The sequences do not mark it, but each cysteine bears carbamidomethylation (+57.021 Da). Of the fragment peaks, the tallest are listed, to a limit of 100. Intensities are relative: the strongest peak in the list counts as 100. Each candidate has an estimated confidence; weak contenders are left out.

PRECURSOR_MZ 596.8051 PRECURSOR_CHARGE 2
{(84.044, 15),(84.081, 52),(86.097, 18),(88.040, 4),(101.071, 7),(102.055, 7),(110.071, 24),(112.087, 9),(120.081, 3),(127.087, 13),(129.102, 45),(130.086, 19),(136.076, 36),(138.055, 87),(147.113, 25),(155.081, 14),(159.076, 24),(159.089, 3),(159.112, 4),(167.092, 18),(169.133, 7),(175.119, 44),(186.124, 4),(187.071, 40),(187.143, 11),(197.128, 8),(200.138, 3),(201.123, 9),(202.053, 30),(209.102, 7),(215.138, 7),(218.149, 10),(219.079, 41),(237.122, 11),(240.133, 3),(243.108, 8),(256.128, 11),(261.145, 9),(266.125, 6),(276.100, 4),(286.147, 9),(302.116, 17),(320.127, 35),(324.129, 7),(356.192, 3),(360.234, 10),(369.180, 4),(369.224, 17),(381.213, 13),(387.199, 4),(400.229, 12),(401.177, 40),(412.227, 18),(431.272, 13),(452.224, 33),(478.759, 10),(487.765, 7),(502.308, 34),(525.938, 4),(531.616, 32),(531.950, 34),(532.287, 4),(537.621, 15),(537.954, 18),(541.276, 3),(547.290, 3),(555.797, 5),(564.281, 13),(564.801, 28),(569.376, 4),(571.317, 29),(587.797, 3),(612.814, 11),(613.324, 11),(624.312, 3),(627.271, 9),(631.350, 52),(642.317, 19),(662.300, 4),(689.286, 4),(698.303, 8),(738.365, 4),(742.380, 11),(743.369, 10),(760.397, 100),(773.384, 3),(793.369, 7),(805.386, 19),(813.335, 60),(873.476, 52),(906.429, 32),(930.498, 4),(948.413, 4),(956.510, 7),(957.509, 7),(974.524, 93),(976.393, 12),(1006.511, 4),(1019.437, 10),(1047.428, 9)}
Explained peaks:
- y1, 175.119
- y3, 360.234
- y4, 431.272
- y5, 502.308
- y6, 631.350
- y7, 760.397
- y8, 873.476
- y9, 974.524
- y9²⁺, 487.765
- b2, 219.079
- b3, 320.127
- y7-H2O, 742.380
- y7-NH3, 743.369
- y9-H2O, 956.510
- y9-H2O²⁺, 478.759
- b2-CH4SO, 155.081
- b3-CH4SO, 256.128
- b3-H2O, 302.116
- p-CH4SO²⁺, 564.801
- p-H2O²⁺, 587.797
- immonium E-H2O, 84.044
- immonium K-NH3, 84.081
- immonium L/I, 86.097
- immonium E, 102.055
- immonium R-NH3, 112.087
- y9-H2O isotope, 957.509
First choice: AM[Oxidation]TLEEAAGKR (very strong, 99%)
Cleavages seen: 8 of 10
Protein match: NAD-dependent epimerase/dehydratase domain-containing protein (MEDL_32712, A0A8S3SEA7)
Location: 245-255

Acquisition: The origin of the sample is Mytilus edulis. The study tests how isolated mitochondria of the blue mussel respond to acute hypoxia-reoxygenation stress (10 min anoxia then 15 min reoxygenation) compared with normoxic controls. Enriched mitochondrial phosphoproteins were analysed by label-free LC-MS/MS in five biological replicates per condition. Conditions of this sample: material: digestive gland mitochondria; extract: phosphoprotein enrichment; treatment: hypoxia-reoxygenation (10 min anoxia, 15 min reoxygenation). The proteins had been digested by trypsin. The instrument used was Q Exactive.